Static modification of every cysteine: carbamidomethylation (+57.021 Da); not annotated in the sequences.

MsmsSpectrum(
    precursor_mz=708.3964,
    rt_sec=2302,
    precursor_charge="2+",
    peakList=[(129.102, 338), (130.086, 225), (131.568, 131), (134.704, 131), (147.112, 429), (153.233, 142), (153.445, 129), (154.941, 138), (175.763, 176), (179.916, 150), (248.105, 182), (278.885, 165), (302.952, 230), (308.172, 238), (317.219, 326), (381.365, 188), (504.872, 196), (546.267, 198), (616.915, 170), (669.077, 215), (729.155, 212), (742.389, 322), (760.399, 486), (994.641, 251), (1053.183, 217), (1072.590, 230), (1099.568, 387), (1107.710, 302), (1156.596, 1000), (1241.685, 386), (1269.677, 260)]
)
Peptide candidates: no reliable match

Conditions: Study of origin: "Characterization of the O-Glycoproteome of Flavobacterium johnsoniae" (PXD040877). Species sampled: Flavobacterium johnsoniae UW101. Experimental condition: strain: UW101; extract: SDS-PAGE gel bands, trypsin digest. Protease used: trypsin. Note that the instrument was Orbitrap Fusion Lumos.